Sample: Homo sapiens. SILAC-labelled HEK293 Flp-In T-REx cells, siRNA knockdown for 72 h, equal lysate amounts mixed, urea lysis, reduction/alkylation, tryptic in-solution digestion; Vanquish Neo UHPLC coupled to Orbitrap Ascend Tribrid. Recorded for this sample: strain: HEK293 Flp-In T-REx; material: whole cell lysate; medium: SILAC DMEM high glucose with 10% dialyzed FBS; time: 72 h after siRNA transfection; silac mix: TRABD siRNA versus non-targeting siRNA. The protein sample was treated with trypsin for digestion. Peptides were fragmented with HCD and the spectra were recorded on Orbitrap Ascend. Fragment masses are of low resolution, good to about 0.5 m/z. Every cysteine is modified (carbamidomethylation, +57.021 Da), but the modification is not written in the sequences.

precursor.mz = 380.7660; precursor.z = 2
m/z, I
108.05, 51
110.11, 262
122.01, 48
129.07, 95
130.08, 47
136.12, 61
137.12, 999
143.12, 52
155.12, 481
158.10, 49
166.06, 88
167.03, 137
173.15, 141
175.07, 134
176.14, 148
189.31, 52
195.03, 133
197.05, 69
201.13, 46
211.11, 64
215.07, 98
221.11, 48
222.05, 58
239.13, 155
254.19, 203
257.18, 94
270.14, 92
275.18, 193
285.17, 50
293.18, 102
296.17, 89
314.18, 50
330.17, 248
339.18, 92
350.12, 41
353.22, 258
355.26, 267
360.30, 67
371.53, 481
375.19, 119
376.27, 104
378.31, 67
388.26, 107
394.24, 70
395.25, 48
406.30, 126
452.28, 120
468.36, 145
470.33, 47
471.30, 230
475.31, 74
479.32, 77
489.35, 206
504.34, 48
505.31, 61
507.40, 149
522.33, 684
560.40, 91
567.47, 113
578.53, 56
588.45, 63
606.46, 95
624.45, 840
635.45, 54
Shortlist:
#1 K[Label:13C(6)15N(2)]GVITVK[Label:13C(6)15N(2)] (99%)
Elemental formula: C22[13C]12H65N5[15N]4O9
Calculated mass: 759.5189 Da
Error: -1.9 ppm
Intensity explained: 50%
Backbone bonds with an ion: 6 of 6
Source protein: 60 kDa heat shock protein, mitochondrial (HSPD1, P10809)
Order not shown by the fragments: none
Annotation: 137.12 [y1-H2O] | 155.12 [y1] | 176.14 [b2-H2O] | 254.19 [y2] | 275.18 [b3-H2O] | 293.18 [b3] | 355.26 [y3] | 371.53 [prec-H2O²⁺] | 378.31 [a4] | 388.26 [b4-H2O] | 406.30 [b4] | 468.36 [y4] | 479.32 [a5] | 489.35 [b5-H2O] | 507.40 [b5] | 567.47 [y5] | 588.45 [b6-H2O] | 606.46 [b6] | 624.45 [y6]